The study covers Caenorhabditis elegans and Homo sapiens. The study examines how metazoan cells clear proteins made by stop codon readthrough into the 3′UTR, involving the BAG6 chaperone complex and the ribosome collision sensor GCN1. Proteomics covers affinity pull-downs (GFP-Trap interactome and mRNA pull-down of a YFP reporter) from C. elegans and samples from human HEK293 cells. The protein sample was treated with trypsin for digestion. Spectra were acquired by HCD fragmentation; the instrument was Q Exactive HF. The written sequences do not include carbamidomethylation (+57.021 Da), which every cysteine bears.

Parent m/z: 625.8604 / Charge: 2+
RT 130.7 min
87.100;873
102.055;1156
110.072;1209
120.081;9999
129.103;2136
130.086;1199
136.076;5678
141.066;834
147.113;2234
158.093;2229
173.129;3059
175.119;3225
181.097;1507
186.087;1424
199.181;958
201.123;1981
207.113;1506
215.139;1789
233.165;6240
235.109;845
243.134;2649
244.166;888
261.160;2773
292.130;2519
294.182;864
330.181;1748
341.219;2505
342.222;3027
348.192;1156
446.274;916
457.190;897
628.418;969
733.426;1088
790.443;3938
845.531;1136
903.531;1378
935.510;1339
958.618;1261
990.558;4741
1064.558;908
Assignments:
y1 +R 175.119
y4 +GTL 446.274
y7 +SSI 733.426
y8 +G 790.443
y9 +L 903.531
y10 +S 990.558
b2 +FL 261.160
b3 +S 348.192
y1-NH3 158.093
b3-H2O 330.181
a2 233.165
LS-CO internal 173.129
LS internal 201.123
TL internal 215.139
F immonium 120.081
Candidate peptides:
1) FLSLGSSIGTLR 0.99
Calculated mass: 1249.7030 Da
Intensity explained: 53%
Bonds covered: 6 of 11
Stretches of unproven order: F1-L2, S6-I8, G9-L11